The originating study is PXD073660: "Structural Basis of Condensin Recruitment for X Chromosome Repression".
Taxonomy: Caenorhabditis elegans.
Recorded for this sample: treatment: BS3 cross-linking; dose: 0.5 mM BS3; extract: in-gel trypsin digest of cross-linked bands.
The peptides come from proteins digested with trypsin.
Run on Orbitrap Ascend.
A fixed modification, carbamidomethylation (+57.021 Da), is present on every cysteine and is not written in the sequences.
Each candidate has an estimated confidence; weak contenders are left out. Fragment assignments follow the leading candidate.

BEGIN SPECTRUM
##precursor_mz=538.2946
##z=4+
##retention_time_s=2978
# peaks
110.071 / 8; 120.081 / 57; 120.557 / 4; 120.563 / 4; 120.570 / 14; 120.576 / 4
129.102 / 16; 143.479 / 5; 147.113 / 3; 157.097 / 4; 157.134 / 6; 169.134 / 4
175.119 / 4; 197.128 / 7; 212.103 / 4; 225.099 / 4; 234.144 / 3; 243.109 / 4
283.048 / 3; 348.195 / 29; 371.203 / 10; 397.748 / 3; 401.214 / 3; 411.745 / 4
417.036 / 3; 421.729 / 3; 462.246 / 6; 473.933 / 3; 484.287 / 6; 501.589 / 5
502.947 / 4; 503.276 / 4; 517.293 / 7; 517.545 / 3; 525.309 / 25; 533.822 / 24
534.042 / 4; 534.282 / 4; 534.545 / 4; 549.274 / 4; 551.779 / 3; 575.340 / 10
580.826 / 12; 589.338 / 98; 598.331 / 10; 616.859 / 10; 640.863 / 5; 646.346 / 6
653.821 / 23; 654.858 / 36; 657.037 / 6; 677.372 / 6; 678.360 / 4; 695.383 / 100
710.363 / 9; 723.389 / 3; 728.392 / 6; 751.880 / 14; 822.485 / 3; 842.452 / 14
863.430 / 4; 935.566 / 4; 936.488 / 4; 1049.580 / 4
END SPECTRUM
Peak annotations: y1 at 147.113; y2 at 234.144; y3 at 371.203; y4 at 484.287; y5 at 598.331; y6 at 695.383; y6^2 at 348.195; y7 at 842.452; y7^2 at 421.729; b8 at 822.485; b8^2 at 411.745; b9 at 935.566; b10^2 at 525.309; b11^2 at 589.338; b12^2 at 654.858; b13^2 at 728.392; y1-H2O at 129.102; y6-H2O at 677.372; y6-NH3 at 678.360; b11-NH3^2 at 580.826; b12-NH3^2 at 646.346; precursor-NH3^4 at 534.042; internal-PN at 212.103; internal-SH at 225.099; internal-NQ at 243.109; internal-PNIH at 462.246; internal-PNIHS at 549.274; imm. H at 110.071; imm. F at 120.081
Proposed sequence: KLALTASHINQMFPNIHSK (very strong)
Formula: C96H156N28O26S
Precursor mass error: +1.2 ppm
Explained intensity: 69%
Bond coverage: 11 of 18
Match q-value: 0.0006
Protein match: Condensin complex subunit dpy-26 (dpy-26, G5EGE9)
Residues: 958-976
Measured neutral mass: 2149.149 Da